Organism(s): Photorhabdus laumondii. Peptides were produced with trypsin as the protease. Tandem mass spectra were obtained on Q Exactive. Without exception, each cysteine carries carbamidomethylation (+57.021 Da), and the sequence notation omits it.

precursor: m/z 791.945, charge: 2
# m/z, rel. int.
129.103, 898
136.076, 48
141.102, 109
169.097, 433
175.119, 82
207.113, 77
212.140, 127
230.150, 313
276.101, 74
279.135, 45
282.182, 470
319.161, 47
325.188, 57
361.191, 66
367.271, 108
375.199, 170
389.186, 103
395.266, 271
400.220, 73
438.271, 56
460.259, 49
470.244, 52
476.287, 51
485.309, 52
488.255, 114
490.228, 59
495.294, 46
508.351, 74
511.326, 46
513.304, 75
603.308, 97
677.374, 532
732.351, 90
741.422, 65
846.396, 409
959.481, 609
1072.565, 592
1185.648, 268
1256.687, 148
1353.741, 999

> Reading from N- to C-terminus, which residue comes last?
Arginine, symbol R.

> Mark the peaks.
175.119 [y1], 375.199 [y3], 490.228 [y4], 603.308 [y5], 732.351 [y6], 846.396 [y7], 959.481 [y8], 1072.565 [y9], 1185.648 [y10], 1256.687 [y11], 1353.741 [y12], 677.374 [y12^2], 741.422 [y13^2], 230.150 [b2], 511.326 [b5], 212.140 [b2-H2O], 141.102 [internal PA-CO], 169.097 [internal PA], 282.182 [internal PAI], 395.266 [internal PAII], 508.351 [internal PAIII]

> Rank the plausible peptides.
{"TKPAIIINELDAER": "99%"}

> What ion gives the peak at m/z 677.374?
At m/z 677.374 the ion is y12^2, which denotes the last 12 residues (PAIIINELDAER), charge 2+.